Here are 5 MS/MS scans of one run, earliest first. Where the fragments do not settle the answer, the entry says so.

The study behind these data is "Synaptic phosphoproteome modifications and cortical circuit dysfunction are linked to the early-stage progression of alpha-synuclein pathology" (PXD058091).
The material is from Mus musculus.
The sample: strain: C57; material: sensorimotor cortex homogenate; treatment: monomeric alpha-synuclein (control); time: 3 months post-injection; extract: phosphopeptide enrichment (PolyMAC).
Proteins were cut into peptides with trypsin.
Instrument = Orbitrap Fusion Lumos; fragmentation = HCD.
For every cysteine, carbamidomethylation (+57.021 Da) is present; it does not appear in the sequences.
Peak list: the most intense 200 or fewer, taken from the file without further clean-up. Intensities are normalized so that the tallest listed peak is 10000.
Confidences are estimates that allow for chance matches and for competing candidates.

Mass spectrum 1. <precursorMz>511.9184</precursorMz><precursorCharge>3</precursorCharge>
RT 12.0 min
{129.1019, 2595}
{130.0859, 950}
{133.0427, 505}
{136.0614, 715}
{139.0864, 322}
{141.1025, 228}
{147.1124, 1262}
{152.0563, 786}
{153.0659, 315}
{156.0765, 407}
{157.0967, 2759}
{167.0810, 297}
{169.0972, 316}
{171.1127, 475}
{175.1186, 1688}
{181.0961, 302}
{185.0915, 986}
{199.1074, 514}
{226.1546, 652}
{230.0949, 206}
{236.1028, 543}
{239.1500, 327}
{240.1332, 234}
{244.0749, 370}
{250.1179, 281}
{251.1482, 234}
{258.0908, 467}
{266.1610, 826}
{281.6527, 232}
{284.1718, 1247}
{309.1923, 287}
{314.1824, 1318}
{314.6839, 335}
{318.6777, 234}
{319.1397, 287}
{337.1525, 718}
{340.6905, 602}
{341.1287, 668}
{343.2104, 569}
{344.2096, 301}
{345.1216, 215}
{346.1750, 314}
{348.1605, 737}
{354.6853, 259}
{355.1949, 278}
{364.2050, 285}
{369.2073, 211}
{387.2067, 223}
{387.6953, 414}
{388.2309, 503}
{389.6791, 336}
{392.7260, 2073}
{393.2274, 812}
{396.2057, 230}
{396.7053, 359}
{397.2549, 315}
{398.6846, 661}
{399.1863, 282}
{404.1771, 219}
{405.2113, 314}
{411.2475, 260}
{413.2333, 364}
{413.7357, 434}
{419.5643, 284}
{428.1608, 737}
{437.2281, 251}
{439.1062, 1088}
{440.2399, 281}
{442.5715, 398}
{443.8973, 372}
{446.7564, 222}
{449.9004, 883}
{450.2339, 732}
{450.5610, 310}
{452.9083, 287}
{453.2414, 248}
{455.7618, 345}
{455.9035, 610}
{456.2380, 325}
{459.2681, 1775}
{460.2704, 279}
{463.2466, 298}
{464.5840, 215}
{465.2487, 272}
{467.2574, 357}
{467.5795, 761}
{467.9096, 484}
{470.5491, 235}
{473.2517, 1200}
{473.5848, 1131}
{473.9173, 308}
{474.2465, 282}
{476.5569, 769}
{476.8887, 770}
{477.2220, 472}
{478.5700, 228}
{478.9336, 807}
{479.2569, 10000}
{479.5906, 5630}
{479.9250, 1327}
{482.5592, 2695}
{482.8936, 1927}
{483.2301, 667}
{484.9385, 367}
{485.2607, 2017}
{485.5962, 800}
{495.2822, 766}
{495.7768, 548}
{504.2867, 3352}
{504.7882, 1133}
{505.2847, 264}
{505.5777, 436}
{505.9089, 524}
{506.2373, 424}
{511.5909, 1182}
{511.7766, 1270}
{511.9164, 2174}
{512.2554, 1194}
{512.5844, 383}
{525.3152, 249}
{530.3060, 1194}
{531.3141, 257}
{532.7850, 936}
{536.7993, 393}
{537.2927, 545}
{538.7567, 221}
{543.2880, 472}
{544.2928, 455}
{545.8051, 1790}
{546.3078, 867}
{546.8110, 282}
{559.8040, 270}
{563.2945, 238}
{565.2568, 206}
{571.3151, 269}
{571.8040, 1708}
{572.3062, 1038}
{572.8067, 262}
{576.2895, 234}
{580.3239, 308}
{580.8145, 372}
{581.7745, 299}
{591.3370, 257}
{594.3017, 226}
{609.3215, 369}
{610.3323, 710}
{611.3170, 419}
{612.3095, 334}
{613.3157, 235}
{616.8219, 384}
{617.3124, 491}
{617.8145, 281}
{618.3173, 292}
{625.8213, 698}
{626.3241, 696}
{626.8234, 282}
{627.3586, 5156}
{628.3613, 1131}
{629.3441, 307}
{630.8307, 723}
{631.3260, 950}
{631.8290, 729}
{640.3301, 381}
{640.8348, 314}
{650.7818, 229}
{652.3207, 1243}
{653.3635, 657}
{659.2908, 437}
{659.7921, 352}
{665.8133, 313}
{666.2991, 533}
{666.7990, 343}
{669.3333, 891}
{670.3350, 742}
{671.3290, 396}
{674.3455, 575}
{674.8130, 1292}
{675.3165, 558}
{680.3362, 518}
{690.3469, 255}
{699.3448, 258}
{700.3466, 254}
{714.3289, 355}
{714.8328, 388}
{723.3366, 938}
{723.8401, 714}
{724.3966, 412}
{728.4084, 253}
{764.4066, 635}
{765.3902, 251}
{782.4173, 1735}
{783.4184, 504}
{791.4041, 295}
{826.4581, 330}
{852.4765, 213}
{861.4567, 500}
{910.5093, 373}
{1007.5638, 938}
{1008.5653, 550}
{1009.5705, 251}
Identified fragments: 171.1127 [a2+], 175.1186 [y1+], 181.0961 [b2-H2O+], 199.1074 [b2+], 240.1332 [int PAA], 314.1824 [y7++], 314.6839 [y7++ isotope], 388.2309 [y4+], 405.2113 [b8-H3PO4++], 459.2681 [y5+], 460.2704 [y5+ isotope], 465.2487 [int PQPAA], 479.2569 [p-H3PO4+++], 479.5906 [p-H3PO4+++ isotope], 479.9250 [p-H3PO4+++ 2nd isotope], 511.9164 [p+++], 512.2554 [p+++ isotope], 530.3060 [y6+], 531.3141 [y6+ isotope], 610.3323 [y7-NH3+], 627.3586 [y7+], 628.3613 [y7+ isotope], 631.3260 [b14-H3PO4++], 631.8290 [b14-H3PO4++ isotope], 852.4765 [y9+]
Call: TPTKSS[Phospho]PQPAAAAAR
Confidence: 0.70
Alternatives: TPTKS[Phospho]SPQPAAAAAR [0.10]
The site of the modification is ambiguous.

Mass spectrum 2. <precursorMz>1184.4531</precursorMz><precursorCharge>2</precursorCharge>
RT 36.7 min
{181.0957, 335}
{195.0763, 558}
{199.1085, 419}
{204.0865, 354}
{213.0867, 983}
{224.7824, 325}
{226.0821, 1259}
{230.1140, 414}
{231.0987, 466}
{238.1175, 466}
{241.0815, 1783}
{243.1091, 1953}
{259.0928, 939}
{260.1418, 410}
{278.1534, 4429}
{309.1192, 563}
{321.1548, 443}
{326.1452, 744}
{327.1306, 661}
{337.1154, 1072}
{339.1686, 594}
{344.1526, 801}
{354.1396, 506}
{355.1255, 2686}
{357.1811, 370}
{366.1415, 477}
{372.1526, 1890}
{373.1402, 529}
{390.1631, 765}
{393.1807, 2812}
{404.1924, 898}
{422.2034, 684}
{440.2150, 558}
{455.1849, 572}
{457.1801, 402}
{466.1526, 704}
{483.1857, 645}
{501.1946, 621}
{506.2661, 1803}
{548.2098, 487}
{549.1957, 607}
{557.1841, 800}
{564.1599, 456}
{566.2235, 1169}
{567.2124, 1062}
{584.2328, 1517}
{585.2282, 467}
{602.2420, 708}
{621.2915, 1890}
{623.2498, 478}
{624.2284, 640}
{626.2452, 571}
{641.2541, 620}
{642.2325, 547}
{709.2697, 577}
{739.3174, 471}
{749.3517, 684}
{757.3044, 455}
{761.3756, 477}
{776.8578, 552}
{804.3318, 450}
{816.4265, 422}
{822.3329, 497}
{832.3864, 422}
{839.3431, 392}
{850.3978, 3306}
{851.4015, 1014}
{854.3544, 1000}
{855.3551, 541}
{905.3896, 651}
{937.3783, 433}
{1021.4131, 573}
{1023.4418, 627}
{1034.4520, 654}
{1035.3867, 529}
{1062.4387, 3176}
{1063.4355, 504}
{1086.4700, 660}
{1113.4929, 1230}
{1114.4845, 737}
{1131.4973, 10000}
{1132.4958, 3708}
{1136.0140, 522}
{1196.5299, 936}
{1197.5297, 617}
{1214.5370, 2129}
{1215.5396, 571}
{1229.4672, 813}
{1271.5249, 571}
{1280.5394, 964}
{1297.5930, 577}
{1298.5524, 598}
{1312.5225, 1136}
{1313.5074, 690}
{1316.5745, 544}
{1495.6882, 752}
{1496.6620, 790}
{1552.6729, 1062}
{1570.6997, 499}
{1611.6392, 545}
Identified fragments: 181.0957 [int PT-H2O], 199.1085 [int PT], 230.1140 [int QT], 231.0987 [a2+], 241.0815 [b2-H2O+], 243.1091 [int NQ], 259.0928 [b2+], 260.1418 [y2-H2O+], 278.1534 [y2+], 354.1396 [int ENQ-H2O], 355.1255 [b3-H2O+], 372.1526 [int ENQ], 373.1402 [b3+], 393.1807 [y3+], 483.1857 [b4-H2O+], 501.1946 [b4+], 506.2661 [y4+], 584.2328 [b5-H2O+], 602.2420 [b5+], 621.2915 [y5+], 641.2541 [b6-H2O+], 642.2325 [b6-NH3+], 749.3517 [y6+], 832.3864 [y7-H2O+], 850.3978 [y7+], 851.4015 [y7+ isotope], 1034.4520 [y9-H3PO4+], 1131.4973 [y10-H3PO4+], 1132.4958 [y10-H3PO4+ isotope], 1229.4672 [y10+], 1312.5225 [y11-H3PO4+]
Call: EENQTGPTTT[Phospho]PS[Phospho]DTQDLDMK
Confidence: 0.85
Alternatives: EENQTGPT[Phospho]TTPS[Phospho]DTQDLDMK [0.05]
The site of the modification is ambiguous.

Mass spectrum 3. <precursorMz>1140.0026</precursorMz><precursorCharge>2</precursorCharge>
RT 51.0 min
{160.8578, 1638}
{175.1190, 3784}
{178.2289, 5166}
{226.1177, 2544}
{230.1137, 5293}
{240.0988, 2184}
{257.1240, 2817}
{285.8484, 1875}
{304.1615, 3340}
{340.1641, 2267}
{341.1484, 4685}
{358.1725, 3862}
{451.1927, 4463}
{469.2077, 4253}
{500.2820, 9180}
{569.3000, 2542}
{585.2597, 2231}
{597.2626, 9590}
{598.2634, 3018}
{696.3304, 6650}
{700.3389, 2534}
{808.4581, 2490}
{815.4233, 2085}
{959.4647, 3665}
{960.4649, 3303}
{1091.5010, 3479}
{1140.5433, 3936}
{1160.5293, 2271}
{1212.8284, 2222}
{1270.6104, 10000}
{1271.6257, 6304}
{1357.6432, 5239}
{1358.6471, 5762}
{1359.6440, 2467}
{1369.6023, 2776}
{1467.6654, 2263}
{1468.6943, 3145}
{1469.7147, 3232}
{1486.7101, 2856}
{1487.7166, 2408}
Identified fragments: 175.1190 [y1+], 230.1137 [int QT], 240.0988 [b2+], 257.1240 [int QQ], 304.1615 [y2+], 340.1641 [int QTQ-H2O], 341.1484 [b3+], 358.1725 [int QTQ], 451.1927 [b4-H2O+], 469.2077 [b4+], 500.2820 [y4+], 569.3000 [y5-H3PO4+], 597.2626 [b5+], 598.2634 [b5+ isotope], 696.3304 [b6+], 700.3389 [y6-H3PO4+], 959.4647 [y9-H3PO4+], 960.4649 [y9-H3PO4+ isotope], 1270.6104 [y12-H3PO4+], 1357.6432 [y13-H3PO4+], 1358.6471 [y13-H3PO4+ isotope], 1359.6440 [y13-H3PO4+ 2nd isotope]
Call: [Gln->pyro-Glu]-QQTQQVQSPVDSATMS[Phospho]PVER
Confidence: 0.99

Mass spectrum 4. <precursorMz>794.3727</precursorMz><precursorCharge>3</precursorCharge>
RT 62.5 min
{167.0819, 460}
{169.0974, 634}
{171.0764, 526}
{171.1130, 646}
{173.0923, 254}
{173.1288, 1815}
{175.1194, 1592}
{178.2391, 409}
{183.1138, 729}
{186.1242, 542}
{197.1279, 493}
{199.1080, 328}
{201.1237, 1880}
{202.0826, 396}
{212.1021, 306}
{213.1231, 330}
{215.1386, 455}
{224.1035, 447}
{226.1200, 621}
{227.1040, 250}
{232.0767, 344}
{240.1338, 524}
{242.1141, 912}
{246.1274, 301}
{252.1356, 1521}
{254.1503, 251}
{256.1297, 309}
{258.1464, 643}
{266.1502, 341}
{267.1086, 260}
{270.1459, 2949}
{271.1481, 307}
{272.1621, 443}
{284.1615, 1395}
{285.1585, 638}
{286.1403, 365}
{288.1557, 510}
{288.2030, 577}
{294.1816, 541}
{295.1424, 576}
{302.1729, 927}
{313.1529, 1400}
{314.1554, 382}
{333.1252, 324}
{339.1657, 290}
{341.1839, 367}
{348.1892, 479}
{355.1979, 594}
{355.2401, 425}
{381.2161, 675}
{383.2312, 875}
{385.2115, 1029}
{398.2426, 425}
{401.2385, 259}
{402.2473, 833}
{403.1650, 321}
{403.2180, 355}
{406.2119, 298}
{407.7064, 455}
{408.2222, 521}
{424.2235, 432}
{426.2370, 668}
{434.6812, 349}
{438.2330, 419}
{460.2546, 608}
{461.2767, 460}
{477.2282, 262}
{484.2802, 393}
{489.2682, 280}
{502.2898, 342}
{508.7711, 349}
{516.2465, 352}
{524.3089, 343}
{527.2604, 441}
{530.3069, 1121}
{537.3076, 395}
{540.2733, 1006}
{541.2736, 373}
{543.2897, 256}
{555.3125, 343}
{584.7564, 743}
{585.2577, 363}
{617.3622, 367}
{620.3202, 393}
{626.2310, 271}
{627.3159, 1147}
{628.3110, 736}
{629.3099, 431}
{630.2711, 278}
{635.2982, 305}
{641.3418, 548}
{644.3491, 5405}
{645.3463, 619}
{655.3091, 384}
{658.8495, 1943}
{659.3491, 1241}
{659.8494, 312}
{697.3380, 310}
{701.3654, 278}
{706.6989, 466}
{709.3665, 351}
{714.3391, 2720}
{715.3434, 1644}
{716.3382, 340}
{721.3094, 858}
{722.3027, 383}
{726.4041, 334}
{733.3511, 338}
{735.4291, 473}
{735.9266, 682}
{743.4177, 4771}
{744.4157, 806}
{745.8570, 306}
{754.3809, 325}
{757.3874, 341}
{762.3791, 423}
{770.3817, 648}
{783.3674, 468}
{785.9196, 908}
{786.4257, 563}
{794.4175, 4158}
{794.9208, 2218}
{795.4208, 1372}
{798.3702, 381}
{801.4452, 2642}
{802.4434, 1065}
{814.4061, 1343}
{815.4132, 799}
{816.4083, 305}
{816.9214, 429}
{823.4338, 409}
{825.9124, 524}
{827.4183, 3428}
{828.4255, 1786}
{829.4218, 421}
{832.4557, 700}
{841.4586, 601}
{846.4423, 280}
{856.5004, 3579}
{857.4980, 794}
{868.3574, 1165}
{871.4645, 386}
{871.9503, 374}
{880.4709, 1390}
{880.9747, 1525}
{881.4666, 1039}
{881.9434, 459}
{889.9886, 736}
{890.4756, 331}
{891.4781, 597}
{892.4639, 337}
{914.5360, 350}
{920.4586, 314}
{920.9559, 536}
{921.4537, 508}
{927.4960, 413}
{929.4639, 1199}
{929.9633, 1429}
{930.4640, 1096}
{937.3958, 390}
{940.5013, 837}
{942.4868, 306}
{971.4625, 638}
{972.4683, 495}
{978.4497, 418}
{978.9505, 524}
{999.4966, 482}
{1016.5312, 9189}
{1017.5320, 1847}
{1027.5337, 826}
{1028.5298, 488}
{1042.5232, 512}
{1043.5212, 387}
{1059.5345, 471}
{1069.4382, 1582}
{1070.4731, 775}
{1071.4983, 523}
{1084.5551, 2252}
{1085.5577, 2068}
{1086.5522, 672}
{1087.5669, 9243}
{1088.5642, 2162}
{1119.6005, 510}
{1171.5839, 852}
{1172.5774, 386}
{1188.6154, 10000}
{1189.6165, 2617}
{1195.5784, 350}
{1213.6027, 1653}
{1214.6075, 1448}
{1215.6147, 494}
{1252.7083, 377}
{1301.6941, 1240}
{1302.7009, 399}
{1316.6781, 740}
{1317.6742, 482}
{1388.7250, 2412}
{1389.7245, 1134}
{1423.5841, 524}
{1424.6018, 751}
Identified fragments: 175.1194 [y1+], 434.6812 [b8++], 540.2733 [y4+], 541.2736 [y4+ isotope], 584.7564 [b11++], 585.2577 [b11++ isotope], 626.2310 [b6+], 627.3159 [y5+], 641.3418 [b7-H3PO4+], 714.3391 [y6+], 715.3434 [y6+ isotope], 721.3094 [b14++], 722.3027 [b7-NH3+], 757.3874 [y14++], 770.3817 [b8-H3PO4+], 827.4183 [y7+], 828.4255 [y7+ isotope], 829.4218 [y7+ 2nd isotope], 868.3574 [b8+], 920.9559 [b19-H3PO4++], 921.4537 [b19-H3PO4++ isotope], 937.3958 [b9-H2O+], 940.5013 [y8+], 971.4625 [b10-H3PO4+], 972.4683 [b10-H3PO4+ isotope], 1027.5337 [y9+], 1028.5298 [y9+ isotope], 1069.4382 [b10+], 1084.5551 [y10+], 1085.5577 [y10+ isotope], 1086.5522 [y10+ 2nd isotope], 1195.5784 [y11-H2O+], 1213.6027 [y11+], 1214.6075 [y11+ isotope], 1215.6147 [y11+ 2nd isotope], 1423.5841 [b14-H2O+]
Call: RSSAGS[Phospho]LESNVEGSIISSPHMR
Confidence: 0.35
Alternatives: RSS[Phospho]AGSLESNVEGSIISSPHMR [0.30]; RS[Phospho]SAGSLESNVEGSIISSPHMR [0.30]
The site of the modification is ambiguous.
Probably co-isolated: VTSLTACLVNQNLR (2+, m/z 794.93): 201.1237 [b2+], 288.1557 [b3+], 288.2030 [y2+], 401.2385 [b4+], 402.2473 [y3+], 502.2898 [b5+], 530.3069 [y4+], 644.3491 [y5+], 743.4177 [y6+], 846.4423 [b8+], 856.5004 [y7+], 1016.5312 [y8+], 1087.5669 [y9+], 1188.6154 [y10+], 1301.6941 [y11+]

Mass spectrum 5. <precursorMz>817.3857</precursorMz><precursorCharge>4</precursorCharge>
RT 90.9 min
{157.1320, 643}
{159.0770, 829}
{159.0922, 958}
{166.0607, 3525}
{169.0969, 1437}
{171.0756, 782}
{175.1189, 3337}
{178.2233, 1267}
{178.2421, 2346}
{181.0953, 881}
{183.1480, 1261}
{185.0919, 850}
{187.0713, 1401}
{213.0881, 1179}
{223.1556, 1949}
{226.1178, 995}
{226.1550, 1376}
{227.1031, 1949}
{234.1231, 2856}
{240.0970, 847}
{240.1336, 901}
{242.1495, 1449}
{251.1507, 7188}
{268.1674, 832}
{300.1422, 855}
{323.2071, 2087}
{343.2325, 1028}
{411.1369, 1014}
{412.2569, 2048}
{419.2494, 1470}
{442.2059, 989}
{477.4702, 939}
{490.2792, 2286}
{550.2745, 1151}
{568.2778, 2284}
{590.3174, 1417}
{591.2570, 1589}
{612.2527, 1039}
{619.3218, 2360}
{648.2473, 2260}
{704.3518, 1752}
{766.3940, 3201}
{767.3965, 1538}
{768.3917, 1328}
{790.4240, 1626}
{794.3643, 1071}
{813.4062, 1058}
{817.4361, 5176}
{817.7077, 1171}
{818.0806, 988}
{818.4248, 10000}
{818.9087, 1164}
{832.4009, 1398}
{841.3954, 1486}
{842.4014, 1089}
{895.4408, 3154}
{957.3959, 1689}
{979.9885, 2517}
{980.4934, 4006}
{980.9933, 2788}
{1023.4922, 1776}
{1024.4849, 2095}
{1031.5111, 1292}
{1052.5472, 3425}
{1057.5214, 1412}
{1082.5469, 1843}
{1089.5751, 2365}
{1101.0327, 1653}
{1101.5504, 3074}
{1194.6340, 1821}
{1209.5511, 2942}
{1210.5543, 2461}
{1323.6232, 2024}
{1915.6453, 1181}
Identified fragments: 159.0922 [W immonium], 175.1189 [y1+], 226.1178 [int PAG], 234.1231 [b5-H3PO4++], 323.2071 [int PPK], 411.1369 [b3+], 419.2494 [y3+], 490.2792 [y4+], 568.2778 [b6-H3PO4+], 619.3218 [y5+], 648.2473 [b6-H2O+], 766.3940 [y6+], 767.3965 [y6+ isotope], 895.4408 [y7+], 979.9885 [y16++], 980.4934 [b20-H3PO4++], 980.9933 [b20-H3PO4++ isotope], 1023.4922 [y8+], 1209.5511 [y10+], 1210.5543 [y10+ isotope]
Call: SRS[Phospho]PGTPAGEGSGSPPKWQIGEQEFEALMR
Confidence: 0.60
Alternatives: S[Phospho]RSPGTPAGEGSGSPPKWQIGEQEFEALMR [0.25]
The site of the modification is ambiguous.